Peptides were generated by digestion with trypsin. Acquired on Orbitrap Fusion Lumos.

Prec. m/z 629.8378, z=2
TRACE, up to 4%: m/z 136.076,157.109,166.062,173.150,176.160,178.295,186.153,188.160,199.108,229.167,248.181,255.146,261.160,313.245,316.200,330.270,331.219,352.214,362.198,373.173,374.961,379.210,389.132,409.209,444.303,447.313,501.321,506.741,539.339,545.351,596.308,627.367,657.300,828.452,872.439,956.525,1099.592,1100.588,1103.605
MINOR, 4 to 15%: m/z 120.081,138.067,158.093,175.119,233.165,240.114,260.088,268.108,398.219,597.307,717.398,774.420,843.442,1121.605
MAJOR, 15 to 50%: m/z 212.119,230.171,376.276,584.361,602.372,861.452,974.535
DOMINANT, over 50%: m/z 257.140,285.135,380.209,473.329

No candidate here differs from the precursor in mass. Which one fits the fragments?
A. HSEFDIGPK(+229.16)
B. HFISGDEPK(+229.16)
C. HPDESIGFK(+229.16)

B: HFISGDEPK(+229.16). Looking at matched b and y ions, we get 3 for A, 11 for B and 2 for C.

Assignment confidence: confident, 99%
Peak assignments: {"120.081": "imm F", "230.171": "intact tag", "233.165": "int. FI-CO", "257.140": "a2", "260.088": "int. SGD", "261.160": "int. FI", "285.135": "b2", "373.173": "int. ISGD", "376.276": "y1", "380.209": "b3-H2O", "389.132": "int. SGDE", "398.219": "b3", "473.329": "y2", "584.361": "y3-H2O", "602.372": "y3", "657.300": "b6", "717.398": "y4", "774.420": "y5", "843.442": "y6-H2O", "861.452": "y6", "956.525": "y7-H2O", "974.535": "y7", "1121.605": "y8"}